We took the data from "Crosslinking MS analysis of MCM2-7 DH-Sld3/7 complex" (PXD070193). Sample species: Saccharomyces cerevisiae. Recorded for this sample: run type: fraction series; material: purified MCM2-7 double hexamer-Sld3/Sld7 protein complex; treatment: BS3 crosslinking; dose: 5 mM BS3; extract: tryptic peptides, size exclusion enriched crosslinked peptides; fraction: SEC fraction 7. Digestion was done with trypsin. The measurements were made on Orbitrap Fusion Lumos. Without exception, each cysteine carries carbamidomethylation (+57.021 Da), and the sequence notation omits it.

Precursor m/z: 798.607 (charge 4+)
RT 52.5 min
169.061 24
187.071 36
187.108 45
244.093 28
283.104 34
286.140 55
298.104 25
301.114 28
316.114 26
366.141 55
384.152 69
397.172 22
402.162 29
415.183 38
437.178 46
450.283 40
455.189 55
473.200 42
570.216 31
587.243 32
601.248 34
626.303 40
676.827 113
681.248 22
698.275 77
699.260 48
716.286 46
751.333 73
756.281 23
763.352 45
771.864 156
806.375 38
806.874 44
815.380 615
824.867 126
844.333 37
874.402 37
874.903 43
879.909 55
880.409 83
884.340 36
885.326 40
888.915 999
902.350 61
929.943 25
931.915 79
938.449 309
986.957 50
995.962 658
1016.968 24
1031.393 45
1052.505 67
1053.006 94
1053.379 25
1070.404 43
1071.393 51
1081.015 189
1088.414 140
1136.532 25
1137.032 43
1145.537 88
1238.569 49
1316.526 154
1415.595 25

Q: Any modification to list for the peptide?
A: Yes, the peptide bears oxidation to kynurenine on W17.

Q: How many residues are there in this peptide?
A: It contains 27 residues.

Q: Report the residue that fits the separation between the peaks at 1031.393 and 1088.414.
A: The observed gap, 57.021, agrees with the residue mass of glycine (G), 57.021.

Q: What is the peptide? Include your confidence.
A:
1. EGNTANEGEEGLDVFSW[+3.9949]TEEEEREFRK - 0.90

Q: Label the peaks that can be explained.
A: 169.061: b2-18 | 187.071: b2 | 244.093: int(NE) | 283.104: b3-18 | 286.140: int(GLD) | 298.104: int(EGE-18) | 301.114: b3 | 316.114: int(EGE) | 384.152: b4-18 | 402.162: b4 | 415.183: int(EGLD) | 450.283: y3 | 455.189: b5-18 | 473.200: b5 | 570.216: b6-17 | 587.243: b6 | 626.303: y9^2 | 676.827: y10^2 | 698.275: b7-18 | 699.260: b7-17 | 716.286: b7 | 756.281: b8-17 | 763.352: y11-17^2 | 771.864: y11^2 | 806.375: y12-18^2 | 806.874: y12-17^2 | 815.380: y12^2 | 879.909: y13-18^2 | 880.409: y13-17^2 | 884.340: b9-18 | 885.326: b9-17 | 888.915: y13^2 | 902.350: b9 | 929.943: y14-17^2 | 938.449: y14^2 | 986.957: y15-18^2 | 995.962: y15^2 | 1031.393: b10 | 1052.505: y16^2 | 1053.006: y16^2 13C | 1070.404: b11-18 | 1071.393: b11-17 | 1081.015: y17^2 | 1088.414: b11 | 1136.532: y18-18^2 | 1137.032: y18-17^2 | 1145.537: y18^2 | 1238.569: y20^2 | 1316.526: b13 | 1415.595: b14